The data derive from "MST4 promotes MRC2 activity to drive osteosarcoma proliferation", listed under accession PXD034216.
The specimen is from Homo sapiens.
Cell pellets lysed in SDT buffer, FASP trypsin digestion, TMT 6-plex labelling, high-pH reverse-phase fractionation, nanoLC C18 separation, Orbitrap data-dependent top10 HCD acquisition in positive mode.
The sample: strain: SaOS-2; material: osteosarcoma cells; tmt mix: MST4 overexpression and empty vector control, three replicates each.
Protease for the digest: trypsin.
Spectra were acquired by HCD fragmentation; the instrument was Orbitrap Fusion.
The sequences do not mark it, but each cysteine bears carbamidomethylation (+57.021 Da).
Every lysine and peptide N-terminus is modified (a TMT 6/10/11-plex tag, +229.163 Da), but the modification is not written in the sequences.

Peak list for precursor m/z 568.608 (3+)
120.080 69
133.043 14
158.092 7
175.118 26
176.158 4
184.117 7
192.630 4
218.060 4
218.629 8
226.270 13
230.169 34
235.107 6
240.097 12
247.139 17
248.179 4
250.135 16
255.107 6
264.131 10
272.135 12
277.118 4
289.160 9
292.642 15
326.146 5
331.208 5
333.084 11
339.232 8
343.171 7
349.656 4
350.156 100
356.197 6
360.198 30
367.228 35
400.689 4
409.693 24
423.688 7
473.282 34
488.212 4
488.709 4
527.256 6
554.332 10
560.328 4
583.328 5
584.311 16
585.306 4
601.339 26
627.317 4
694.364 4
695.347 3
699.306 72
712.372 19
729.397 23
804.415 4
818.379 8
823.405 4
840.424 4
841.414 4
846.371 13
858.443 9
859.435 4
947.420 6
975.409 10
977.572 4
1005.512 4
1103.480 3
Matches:
1) HCGDFEQQLANR (99%)
Calculated mass: 1702.8048 Da
Matched intensity: 78%
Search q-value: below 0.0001
Protein match: Conserved oligomeric Golgi complex subunit 7 (COG7, P83436)
Position in protein: 481-492
Order taken from the database: none
Identified fragments:
175.12: y(1)
289.16: y(2)
360.20: y(3)
473.28: y(4)
601.34: y(5)
729.40: y(6)
858.44: y(7)
1005.51: y(8)
367.23: b(1)
184.12: b(1)^2
527.26: b(2)
264.13: b(2)^2
292.64: b(3)^2
699.31: b(4)
350.16: b(4)^2
846.37: b(5)
423.69: b(5)^2
975.41: b(6)
488.21: b(6)^2
1103.48: b(7)
158.09: y(1)-17
272.14: y(2)-17
343.17: y(3)-17
584.31: y(5)-17
712.37: y(6)-17
840.42: y(7)-18
841.41: y(7)-17
339.23: a(1)
818.38: a(5)
947.42: a(6)
218.06: internal-CG
277.12: internal-FE
333.08: internal-CGD
120.08: imm F
133.04: imm C(cam)
230.17: whole tag
488.71: b(6)^2 13C